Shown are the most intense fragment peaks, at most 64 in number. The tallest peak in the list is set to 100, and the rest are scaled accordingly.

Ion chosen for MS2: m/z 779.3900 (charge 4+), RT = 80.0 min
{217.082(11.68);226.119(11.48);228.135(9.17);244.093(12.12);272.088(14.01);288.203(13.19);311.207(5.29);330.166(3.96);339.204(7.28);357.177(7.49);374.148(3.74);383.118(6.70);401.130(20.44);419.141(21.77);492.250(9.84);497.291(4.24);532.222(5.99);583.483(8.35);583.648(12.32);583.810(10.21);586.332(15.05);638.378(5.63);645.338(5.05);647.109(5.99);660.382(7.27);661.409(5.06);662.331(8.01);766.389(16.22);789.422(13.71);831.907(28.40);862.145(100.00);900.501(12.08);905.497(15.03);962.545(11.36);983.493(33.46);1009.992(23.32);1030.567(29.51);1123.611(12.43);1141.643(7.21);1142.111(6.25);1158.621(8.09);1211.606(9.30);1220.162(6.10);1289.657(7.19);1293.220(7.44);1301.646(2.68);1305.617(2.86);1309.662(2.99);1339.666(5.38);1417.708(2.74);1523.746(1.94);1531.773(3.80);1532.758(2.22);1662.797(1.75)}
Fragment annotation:
660.382  y5
789.422  y6
1030.567  y8
1158.621  y9
1289.657  y10
645.338  y10 2+
1531.773  y12
766.389  y12 2+
1662.797  y13
831.907  y13 2+
1009.992  y16 2+
1301.646  y21 2+
228.135  b2
357.177  b3
983.493  b8
492.250  b8 2+
1211.606  b10
1339.666  b11
374.148  internal MNQ
Sequences that fit:
#1 NIERINNEIDQLMNQMQQIETQQRK, near certain, 99%
Modified residues: none; Formula: C127H216N42O45S2; Calculated mass: 3113.5346 Da; Mass error: -1.2 ppm; Cleavages seen: 14 of 24; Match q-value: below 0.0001; Species: Mus musculus; Observed mass: 3113.531 Da; Residues whose order the peaks leave open: N1-I2, I5-E8, N14-Q15, Q18-I19, T21-K25

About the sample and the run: Source species: Mus musculus. Conditions of this sample: material: nuclear extract; extract: GFP-trap immunoprecipitate. Proteolysis: trypsin. Fragmentation by HCD; spectra measured on Q Exactive HF-X.